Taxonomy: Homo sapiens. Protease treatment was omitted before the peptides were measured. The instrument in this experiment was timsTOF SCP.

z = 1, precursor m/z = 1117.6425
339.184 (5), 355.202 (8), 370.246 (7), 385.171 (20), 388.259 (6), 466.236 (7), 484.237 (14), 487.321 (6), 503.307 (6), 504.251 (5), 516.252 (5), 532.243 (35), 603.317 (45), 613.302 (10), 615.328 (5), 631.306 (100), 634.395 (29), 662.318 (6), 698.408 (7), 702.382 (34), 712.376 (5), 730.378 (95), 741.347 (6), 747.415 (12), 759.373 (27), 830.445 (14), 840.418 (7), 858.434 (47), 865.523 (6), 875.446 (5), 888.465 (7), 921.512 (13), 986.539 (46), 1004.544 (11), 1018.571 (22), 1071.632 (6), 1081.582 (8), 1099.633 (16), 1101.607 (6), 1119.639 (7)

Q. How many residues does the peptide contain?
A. Length: 10 residues.

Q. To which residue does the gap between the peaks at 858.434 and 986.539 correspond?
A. The interval measures 128.105 and matches lysine (K), residue mass 128.095.

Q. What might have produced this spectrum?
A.
1) VPGTEFVQKL [99%]

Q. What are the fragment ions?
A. 388.259 y_3, 487.321 y_4, 634.395 y_5, 921.512 y_8, 1018.571 y_9, 355.202 b_4, 484.237 b_5, 631.306 b_6, 730.378 b_7, 858.434 b_8, 986.539 b_9, 370.246 y_3-H2O, 466.236 b_5-H2O, 613.302 b_6-H2O, 712.376 b_7-H2O, 840.418 b_8-H2O, 603.317 a_6, 702.382 a_7, 830.445 a_8, 1099.633 prec-H2O, 385.171 internal PGTE, 503.307 internal FVQK, 504.251 internal EFVQ, 532.243 internal PGTEF

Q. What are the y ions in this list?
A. y3, y4, y5, y8 and y9.

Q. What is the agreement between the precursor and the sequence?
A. The expected m/z is 1117.6252, making the error +15.5 ppm.

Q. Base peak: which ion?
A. m/z 631.306 is due to b_6, that is, the first 6 residues (VPGTEF), charge 1+.